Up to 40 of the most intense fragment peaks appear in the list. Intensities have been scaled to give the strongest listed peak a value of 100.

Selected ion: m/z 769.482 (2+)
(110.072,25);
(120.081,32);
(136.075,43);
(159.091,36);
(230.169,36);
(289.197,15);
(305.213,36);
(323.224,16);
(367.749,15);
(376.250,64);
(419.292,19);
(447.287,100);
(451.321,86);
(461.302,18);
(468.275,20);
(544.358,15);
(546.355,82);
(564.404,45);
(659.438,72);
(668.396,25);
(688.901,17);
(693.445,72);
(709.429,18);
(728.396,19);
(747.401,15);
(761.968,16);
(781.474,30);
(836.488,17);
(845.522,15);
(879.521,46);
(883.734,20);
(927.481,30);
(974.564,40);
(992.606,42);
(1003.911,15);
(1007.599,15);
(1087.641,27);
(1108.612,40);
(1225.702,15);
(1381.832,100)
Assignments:
- 451.32: y1
- 564.40: y2
- 693.45: y3
- 879.52: y4
- 992.61: y5
- 376.25: b1
- 447.29: b2
- 546.36: b3
- 659.44: b4
- 845.52: b5
- 974.56: b6
- 1087.64: b7
- 419.29: a2
- 159.09: imm(W)
- 305.21: cleaved tag
ID: (tmtpro)-AAVLWELK(tmtpro)
Match confidence: 99%
Modified residues: a TMTpro tag on the N-terminus and a TMTpro tag on K8 | Molecular formula: C61[13C]14H122N12[15N]4O17 | Monoisotopic mass: 1536.9525 Da | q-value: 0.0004 | Precursor neutral mass: 1536.949 Da

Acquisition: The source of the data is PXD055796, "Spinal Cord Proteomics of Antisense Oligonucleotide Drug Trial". Organism: Homo sapiens. Recorded for this sample: run type: fraction series; material: spinal cord tissue; extract: high-pH reversed-phase peptide fraction; fraction: 23. Protease: trypsin. The instrument was Orbitrap Astral, and the fragmentation method was HCD.